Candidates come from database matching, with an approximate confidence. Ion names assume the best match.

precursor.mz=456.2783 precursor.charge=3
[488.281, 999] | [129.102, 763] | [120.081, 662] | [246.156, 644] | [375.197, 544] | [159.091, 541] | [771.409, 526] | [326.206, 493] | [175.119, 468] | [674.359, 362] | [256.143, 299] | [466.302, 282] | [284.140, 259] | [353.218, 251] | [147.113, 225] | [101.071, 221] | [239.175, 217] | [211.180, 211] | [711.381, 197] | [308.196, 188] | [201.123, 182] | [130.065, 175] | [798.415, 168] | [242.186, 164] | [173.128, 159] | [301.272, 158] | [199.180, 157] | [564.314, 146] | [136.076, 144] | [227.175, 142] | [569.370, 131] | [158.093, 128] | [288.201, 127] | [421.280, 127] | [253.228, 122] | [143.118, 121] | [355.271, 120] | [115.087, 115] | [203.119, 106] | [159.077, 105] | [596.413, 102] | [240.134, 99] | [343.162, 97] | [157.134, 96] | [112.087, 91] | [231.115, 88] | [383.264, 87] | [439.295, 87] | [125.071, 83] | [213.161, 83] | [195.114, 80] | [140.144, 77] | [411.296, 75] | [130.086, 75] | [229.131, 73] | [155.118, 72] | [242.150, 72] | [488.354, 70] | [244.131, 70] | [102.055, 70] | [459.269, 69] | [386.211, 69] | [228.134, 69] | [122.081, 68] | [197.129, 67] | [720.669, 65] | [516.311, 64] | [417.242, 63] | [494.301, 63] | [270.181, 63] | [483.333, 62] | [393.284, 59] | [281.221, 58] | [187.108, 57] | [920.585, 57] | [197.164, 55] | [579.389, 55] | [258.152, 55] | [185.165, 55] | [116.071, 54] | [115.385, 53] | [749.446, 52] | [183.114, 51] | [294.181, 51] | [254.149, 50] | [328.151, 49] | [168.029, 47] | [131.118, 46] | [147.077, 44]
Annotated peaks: 175.119 [y1 +R] | 246.156 [y2 +A] | 375.197 [y3 +E] | 488.281 [y4 +L] | 674.359 [y5 +W] | 771.409 [y6 +P] | 386.211 [y6++] | 242.186 [b2 +LK] | 355.271 [b3 +L] | 596.413 [b5 +LQ] | 158.093 [y1-NH3] | 229.131 [y2-NH3] | 579.389 [b5-NH3] | 101.071 [imm. Q] | 102.055 [imm. E] | 112.087 [imm. R-NH3] | 159.091 [imm. W]
Interpretation: LKLLQPWLEAR (confidence 0.98)
Matched intensity: 36% | Bonds covered: 8 of 10 | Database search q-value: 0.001 | Protein match: Clathrin heavy chain (PANT1444_LOCUS15705, A0A7S0HVD5) | Neutral mass: 1365.813 Da | Order not fixed by the main ion series: L1-K2, L4-Q5

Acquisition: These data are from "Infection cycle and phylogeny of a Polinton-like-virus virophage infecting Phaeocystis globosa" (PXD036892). Sample details: method: Q Exactive HF. Digestion enzyme: trypsin. Precursors were fragmented using HCD.